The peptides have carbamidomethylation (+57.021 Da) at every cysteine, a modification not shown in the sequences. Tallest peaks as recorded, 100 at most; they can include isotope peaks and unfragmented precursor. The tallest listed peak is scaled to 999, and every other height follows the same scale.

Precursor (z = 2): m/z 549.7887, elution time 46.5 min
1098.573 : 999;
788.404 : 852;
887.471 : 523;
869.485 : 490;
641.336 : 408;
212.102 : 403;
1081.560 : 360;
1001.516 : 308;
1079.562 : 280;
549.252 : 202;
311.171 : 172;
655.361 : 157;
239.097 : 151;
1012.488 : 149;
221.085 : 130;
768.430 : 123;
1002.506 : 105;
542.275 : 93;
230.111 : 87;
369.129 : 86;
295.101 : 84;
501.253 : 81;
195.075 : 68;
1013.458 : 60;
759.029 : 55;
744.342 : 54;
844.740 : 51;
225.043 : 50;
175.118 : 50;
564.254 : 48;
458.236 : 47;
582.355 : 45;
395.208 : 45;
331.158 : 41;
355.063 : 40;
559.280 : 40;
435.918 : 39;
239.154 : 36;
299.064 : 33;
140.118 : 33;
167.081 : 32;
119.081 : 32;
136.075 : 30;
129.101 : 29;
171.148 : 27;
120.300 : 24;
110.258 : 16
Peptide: PNVFTHVER, 99%
Calculated monoisotopic mass: 1097.5618 Da; Taxon: Drosophila melanogaster; Measured neutral mass: 1097.563 Da; Cleavage: one end was not made by the enzyme; Residues the ladder does not order: H6-E8
Explained peaks: 175.118 y1; 195.075 b2-NH3; 212.102 b2; 311.171 b3; 458.236 b4; 501.253 y8++; 559.280 b5; 641.336 y5; 788.404 y6; 887.471 y7; 1001.516 y8; 1098.573 prec

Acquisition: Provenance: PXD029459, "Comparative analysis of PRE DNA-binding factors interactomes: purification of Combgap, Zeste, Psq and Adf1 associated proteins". This sample is of Drosophila melanogaster origin. The sample: strain: S2 cells; material: nuclear extract; extract: immunoprecipitation eluate. Cleaved with trypsin. Instrument for these spectra: Orbitrap Fusion Lumos.